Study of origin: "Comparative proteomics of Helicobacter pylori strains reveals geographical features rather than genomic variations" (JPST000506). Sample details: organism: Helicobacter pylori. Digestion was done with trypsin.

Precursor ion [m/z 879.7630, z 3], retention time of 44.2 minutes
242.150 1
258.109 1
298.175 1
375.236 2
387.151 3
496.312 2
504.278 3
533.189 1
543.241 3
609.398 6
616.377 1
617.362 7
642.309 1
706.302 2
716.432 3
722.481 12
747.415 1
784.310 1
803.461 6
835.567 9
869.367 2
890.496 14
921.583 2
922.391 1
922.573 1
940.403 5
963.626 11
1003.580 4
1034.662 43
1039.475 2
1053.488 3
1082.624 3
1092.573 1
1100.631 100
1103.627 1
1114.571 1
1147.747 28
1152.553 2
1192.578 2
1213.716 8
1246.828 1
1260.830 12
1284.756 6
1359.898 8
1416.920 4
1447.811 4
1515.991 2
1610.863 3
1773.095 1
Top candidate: PLIQYAVEEAMEAGC(+57.02)EVMAIVTGR - 0.60
Peak labels:
616.377: y6
747.415: y7
1114.571: b10
1192.578: y11